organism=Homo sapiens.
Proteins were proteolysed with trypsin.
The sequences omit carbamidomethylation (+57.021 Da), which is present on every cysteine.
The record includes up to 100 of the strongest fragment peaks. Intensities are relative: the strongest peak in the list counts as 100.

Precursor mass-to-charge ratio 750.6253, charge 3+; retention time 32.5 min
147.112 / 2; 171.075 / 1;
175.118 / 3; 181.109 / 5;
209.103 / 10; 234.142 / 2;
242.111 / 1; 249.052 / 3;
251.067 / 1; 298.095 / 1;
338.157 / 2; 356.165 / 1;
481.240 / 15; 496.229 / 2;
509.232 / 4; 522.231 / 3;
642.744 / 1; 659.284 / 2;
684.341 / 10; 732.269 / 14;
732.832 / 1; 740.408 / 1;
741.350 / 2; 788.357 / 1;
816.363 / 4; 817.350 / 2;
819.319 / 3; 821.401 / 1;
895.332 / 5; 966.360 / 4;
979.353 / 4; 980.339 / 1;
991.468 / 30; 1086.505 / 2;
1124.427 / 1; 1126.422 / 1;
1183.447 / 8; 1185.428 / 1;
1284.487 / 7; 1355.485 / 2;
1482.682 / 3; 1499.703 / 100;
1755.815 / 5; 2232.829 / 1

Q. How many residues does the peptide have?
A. Length: 18 residues.

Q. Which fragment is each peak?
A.
- y1, 147.112
- a2, 181.109
- b2, 209.103
- y2, 234.142
- b3-H2O, 338.157
- b3, 356.165
- y4, 522.231
- y10²⁺, 642.744
- y5, 659.284
- b6, 732.269
- y6, 819.319
- b7, 895.332
- b8, 966.360
- y7, 979.353
- b10, 1124.427
- y8, 1126.422
- y9, 1183.447
- y10, 1284.487

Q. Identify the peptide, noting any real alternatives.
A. HAFCTDYATGFCCHCQSK, near certain

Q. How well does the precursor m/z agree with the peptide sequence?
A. Calc. m/z 750.6255, error -0.3 ppm.

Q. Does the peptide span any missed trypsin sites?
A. None were missed.

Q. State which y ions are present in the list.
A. y1, y2, y4, y5, y6, y7, y8, y9 and y10.

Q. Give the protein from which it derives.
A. Nidogen-2 (NID2, Q14112), residues 498 to 515.